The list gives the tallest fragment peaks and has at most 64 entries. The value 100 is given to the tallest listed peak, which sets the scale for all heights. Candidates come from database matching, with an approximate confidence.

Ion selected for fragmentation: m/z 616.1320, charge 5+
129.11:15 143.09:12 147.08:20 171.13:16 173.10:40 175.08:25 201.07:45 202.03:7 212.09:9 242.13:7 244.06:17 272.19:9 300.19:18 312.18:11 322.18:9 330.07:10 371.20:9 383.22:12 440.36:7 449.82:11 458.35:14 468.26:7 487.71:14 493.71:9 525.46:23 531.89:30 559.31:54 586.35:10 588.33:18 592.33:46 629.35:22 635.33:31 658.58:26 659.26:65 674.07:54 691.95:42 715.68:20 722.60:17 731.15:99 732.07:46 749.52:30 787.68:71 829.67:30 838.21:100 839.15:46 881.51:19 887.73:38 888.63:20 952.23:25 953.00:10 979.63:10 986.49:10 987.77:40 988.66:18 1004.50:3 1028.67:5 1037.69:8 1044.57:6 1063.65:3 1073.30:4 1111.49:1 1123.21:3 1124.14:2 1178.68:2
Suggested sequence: SSSLESLQTAVAEVTLNGNIPFHRPRPR
Assignment confidence: 99%
Explained intensity: 57% | Source protein: Partitioning defective 3 homolog (Pard3, Q99NH2) | Location: 883-910 | Observed mass: 3075.624 Da
Peak assignments:
- 272.19: y2
- 525.46: y4
- 531.89: y8 2+
- 674.07: y11 2+
- 731.15: y12 2+
- 787.68: y13 2+
- 838.21: y14 2+
- 559.31: y14 3+
- 887.73: y15 2+
- 592.33: y15 3+
- 952.23: y16 2+
- 635.33: y16 3+
- 987.77: y17 2+
- 691.95: y18 3+
- 715.68: y19 3+
- 1123.21: y20 2+
- 749.52: y20 3+
- 829.67: y22 3+
- 1004.50: b10
- 1044.57: y8-H2O
- 1063.65: y19-H2O 2+
- 244.06: b3-H2O
- 986.49: b10-H2O
- 147.08: a2
- 175.08: y1 or b2

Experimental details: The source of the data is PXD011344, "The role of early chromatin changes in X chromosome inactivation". The sample material stems from Mus musculus. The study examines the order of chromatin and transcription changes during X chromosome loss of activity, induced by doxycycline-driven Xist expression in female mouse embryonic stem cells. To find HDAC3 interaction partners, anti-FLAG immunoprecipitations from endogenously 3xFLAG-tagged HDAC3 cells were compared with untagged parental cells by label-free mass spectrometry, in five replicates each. Experimental condition: strain: TX1072 female embryonic stem cell line or derived clone; material: embryonic stem cell nuclear extract; extract: anti-FLAG immunoprecipitation, on-bead digest. Digestion: trypsin. Which instrument and fragmentation? Orbitrap Fusion and HCD. Expect fragment mass errors of up to 0.5 m/z.